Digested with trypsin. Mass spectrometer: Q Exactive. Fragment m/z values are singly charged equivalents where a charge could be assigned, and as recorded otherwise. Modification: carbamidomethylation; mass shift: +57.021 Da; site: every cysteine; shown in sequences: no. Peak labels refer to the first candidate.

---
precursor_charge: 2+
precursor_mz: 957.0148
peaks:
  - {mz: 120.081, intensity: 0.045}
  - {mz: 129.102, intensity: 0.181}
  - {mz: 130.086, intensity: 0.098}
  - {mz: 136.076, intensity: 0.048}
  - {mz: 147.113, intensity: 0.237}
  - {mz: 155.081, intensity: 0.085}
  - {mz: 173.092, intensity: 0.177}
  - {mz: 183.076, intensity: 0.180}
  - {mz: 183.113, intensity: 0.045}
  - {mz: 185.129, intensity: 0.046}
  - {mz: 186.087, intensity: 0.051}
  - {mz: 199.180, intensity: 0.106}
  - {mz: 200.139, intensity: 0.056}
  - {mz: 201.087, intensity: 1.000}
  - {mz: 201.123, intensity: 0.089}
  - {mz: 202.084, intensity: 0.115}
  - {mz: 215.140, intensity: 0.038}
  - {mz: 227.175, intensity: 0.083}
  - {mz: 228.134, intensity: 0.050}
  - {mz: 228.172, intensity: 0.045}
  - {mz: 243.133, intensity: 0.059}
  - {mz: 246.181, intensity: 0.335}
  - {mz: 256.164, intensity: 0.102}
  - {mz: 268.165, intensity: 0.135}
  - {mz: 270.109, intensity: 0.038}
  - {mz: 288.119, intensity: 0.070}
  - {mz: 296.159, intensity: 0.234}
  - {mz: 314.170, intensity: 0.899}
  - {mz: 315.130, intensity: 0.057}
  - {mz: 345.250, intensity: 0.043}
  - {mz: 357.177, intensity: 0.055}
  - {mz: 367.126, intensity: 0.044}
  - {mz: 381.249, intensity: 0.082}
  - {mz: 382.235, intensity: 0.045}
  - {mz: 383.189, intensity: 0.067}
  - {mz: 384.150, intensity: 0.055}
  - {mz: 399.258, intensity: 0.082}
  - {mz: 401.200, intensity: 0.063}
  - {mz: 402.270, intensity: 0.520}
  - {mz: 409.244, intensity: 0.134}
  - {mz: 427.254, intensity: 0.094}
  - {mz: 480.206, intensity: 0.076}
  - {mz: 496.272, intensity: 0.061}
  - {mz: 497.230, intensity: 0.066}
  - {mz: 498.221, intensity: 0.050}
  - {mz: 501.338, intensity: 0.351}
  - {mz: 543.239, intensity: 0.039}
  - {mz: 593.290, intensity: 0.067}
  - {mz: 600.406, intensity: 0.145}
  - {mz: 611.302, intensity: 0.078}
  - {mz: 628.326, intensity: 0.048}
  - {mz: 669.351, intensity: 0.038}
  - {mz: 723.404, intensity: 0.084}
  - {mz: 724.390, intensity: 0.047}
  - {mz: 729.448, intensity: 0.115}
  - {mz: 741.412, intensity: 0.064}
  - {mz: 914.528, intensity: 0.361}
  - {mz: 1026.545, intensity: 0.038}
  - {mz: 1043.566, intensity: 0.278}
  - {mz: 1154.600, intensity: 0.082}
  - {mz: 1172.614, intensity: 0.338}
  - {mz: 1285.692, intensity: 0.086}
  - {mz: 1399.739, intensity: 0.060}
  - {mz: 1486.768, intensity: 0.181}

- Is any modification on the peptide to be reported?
  No.

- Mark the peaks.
    201.087 b(2)
  314.170 b(3)
  402.270 y(4)
  914.528 y(9)
  501.338 y(5)
  1172.614 y(11)
  246.181 y(2)
  1043.566 y(10)
  147.113 y(1)
  296.159 b(3)-H2O
  129.102 y(1)-H2O
  1486.768 y(14)
  183.076 b(2)-H2O
  173.092 a(2)
  600.406 y(6)
  409.244 b(4)-H2O
  729.448 y(7)
  199.180 int. LL-CO
  256.164 int. VVG
  130.086 y(1)-NH3
  427.254 b(4)
  201.123 int. LS
  1285.692 y(12)
  723.404 b(7)-H2O
  227.175 int. LL
  399.258 a(4)
  1154.600 y(11)-H2O
  611.302 b(6)-NH3
  741.412 b(7)
  496.272 b(5)-H2O
  1399.739 y(13)
  243.133 int. LE
  315.130 int. EGQ
  200.139 int. NL-CO
  357.177 int. NLE
  186.087 int. GQ
  228.134 int. NL
  628.326 b(6)
  724.390 b(7)-NH3
  185.129 int. AL
  183.113 int. LS-H2O
  228.172 y(2)-H2O
  345.250 y(3)
  215.140 int. LE-CO
  1026.545 y(10)-NH3

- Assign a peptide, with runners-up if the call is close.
  EALLSNLEEGQEVVGVVK (confident, 99%)

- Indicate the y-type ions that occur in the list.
  y1, y2, y3, y4, y5, y6, y7, y9, y10, y11, y12, y13 and y14.

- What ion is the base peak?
  That peak, m/z 201.087, is b(2): the first 2 residues (EA), charge 1+.